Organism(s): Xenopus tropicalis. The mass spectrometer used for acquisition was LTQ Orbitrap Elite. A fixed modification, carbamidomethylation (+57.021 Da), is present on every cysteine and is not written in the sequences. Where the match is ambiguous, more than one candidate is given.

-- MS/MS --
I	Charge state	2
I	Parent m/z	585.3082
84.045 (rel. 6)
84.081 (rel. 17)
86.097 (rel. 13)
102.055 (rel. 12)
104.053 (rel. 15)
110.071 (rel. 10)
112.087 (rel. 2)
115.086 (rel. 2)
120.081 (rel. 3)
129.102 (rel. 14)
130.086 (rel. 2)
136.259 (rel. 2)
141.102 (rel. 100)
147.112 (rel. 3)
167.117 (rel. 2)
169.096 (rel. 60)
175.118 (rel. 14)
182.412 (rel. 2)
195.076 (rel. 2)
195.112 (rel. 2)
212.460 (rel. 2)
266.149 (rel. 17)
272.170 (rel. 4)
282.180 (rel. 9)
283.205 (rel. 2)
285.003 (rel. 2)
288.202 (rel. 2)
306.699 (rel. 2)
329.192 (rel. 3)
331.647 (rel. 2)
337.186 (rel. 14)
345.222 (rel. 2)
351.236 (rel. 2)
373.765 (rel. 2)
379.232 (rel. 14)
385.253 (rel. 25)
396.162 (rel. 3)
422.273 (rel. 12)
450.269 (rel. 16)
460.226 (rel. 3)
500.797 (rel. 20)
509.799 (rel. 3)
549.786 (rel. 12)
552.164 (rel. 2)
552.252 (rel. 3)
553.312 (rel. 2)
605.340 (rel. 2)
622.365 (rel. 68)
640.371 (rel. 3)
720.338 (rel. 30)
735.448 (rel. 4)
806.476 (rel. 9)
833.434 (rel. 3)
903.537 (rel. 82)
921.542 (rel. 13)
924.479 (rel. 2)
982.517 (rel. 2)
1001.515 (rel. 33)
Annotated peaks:
ion	m/z
y1 +R	175.118
y2 +L	288.202
y3 +P	385.253
y4 +S(ph)	552.252
y6 +PA	720.338
y9 +PAL	1001.515
y10^2 +P	549.786
b2 +AP	169.096
b3 +P	266.149
b4 +A	337.186
b5 +L	450.269
y6-98	622.365
y7-98	735.448
y9-98	903.537
y10-98^2	500.797
a2	141.102
a5	422.273
int(PP-28)	167.117
int(PP)	195.112
int(PAL)	282.180
int(PPAL)	379.232
imm L/I	86.097
imm R-17	112.087
Shortlist:
  APPALPAS(ph)PLR (0.99)
PTMs: phosphorylation on S8; Calculated mass: 1168.6006 Da; Share of listed intensity explained: 78%; Cleavages seen: 9 of 10; Residues whose order the peaks leave open: P6-A7